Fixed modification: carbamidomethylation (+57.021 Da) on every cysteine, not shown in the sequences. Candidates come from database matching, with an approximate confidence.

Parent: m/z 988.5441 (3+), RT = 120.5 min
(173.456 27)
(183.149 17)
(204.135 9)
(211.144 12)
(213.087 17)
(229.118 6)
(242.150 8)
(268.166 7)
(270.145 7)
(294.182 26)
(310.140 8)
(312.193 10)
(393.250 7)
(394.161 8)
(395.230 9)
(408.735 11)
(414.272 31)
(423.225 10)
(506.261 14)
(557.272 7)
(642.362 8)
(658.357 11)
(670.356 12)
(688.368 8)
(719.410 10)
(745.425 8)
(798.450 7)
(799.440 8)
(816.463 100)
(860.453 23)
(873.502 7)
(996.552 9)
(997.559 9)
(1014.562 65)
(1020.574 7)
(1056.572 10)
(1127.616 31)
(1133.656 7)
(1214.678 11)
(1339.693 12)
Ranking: {"IDIQKFDPVAPDPITVSLPTPPTFNIK": "90%"}
Modifications: none
Precursor mass error: +1.7 ppm
Intensity explained: 74%
Bond coverage: 10 of 26
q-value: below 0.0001
Protein's organism: Fusobacterium nucleatum
Precursor neutral mass: 2962.610 Da
Labelled peaks:
| m/z | ion |
|---|---|
| 816.463 | y7 |
| 1014.562 | y9 |
| 1127.616 | b10 |
| 294.182 | PIT-H2O internal |
| 860.453 | b7 |
| 213.087 | DP internal |
| 183.149 | PI-CO internal |
| 670.356 | b12++ |
| 1339.693 | b12 |
| 211.144 | PI internal |
| 1214.678 | y11 |
| 408.735 | y7++ |
| 312.193 | PIT internal |
| 1056.572 | b9 |
| 719.410 | y6 |
| 423.225 | PDPI internal |
| 997.559 | y9-H2O isotope |
| 996.552 | y9-H2O |
| 310.140 | PDP internal |
| 799.440 | y7-NH3 |
| 745.425 | b6 |
| 242.150 | IQ internal |
| 798.450 | y7-H2O |
| 268.166 | PVA internal |
| 557.272 | PPTFN internal |
| 229.118 | b2 |

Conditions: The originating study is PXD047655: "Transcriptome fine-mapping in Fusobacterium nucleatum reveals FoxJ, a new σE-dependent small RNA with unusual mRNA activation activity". The origin of the sample is Fusobacterium nucleatum subsp. nucleatum ATCC 23726. The sample: strain: ATCC 23726; material: cells; genome: NZ_CP028109.1. Digestion of the proteins employed trypsin. The instrument in this experiment was Orbitrap Fusion; ions were fragmented by HCD.